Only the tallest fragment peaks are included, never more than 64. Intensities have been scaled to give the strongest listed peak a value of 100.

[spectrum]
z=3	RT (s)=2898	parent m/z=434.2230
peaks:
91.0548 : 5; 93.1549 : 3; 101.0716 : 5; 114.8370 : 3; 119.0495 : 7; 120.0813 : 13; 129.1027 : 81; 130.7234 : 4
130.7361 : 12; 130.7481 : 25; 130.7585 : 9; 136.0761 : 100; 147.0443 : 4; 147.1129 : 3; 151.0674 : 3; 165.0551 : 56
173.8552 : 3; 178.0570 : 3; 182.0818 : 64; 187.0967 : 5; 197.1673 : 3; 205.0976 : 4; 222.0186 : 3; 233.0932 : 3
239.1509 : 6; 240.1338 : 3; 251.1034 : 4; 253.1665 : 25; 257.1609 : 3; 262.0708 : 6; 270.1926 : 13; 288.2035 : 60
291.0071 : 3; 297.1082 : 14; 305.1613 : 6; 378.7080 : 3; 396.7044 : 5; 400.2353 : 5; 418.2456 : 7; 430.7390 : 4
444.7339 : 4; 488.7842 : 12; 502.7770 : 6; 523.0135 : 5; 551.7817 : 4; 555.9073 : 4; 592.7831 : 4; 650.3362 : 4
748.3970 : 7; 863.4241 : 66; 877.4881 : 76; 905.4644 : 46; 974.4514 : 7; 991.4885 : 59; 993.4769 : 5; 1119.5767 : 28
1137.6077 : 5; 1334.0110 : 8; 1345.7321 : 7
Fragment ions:
  182.08 y_1 +Y
  297.11 y_2 +D
  257.16 b_2 +KQ
  396.70 b_6²⁺
  502.78 b_8²⁺ +IV
  1119.58 b_9 +D
  863.42 y_7-H2O
  239.15 b_2-H2O
  240.13 b_2-NH3
  444.73 b_7-NH3²⁺
  551.78 b_9-NH3²⁺
  101.07 immonium Q
  136.08 immonium Y
Hits: {"KQYERSIVDY": "90%"}
Elemental formula: C58H89N15O19; Calculated monoisotopic mass: 1299.6459 Da; Precursor error: +1.0 ppm; Bond coverage: 4 of 9; From protein: Alpha-actinin-4 (ACTN4, O43707); Protein positions: 691-700; Protein's organism: Homo sapiens; Order not shown by the fragments: K1-Q2, Y3-S6, I7-V8

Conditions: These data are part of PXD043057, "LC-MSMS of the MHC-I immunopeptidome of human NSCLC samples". Organism: Homo sapiens. The workflow contained no protease digestion step. Spectrometer: orbitrap.